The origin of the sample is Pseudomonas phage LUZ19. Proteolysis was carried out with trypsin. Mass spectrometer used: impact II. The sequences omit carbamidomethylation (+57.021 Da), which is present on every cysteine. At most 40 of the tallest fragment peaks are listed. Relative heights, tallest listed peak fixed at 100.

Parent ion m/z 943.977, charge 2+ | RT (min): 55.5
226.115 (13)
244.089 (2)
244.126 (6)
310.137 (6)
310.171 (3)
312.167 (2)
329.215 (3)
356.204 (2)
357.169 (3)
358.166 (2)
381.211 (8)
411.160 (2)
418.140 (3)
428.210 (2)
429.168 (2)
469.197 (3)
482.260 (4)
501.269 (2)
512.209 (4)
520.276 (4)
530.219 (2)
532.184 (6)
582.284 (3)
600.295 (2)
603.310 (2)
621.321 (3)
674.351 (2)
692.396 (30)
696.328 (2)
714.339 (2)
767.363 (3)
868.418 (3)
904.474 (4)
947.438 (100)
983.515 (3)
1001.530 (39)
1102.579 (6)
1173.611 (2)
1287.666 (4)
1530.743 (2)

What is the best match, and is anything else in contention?
ATALGGEGGATPPDPLTAYK [very strong]

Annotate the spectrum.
{"310.171": "y2", "381.211": "y3", "482.260": "y4", "692.396": "y6", "904.474": "y8", "1001.530": "y9", "1102.579": "y10", "1173.611": "y11", "1287.666": "y13", "1530.743": "y16", "244.126": "b3", "600.295": "b7", "714.339": "b9", "983.515": "y9-H2O", "226.115": "b3-H2O", "582.284": "b7-H2O", "696.328": "b9-H2O", "767.363": "b10-H2O", "868.418": "b11-H2O", "310.137": "internal PPD", "520.276": "internal PPDPL", "621.321": "internal PPDPLT"}

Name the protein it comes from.
Phage particle protein (gp47, A9J7E3), residues 51 to 70.

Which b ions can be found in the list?
b3, b7 and b9.

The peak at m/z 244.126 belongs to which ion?
The ion observed at m/z 244.126 is b3. It represents the first 3 residues (ATA), charge 1+.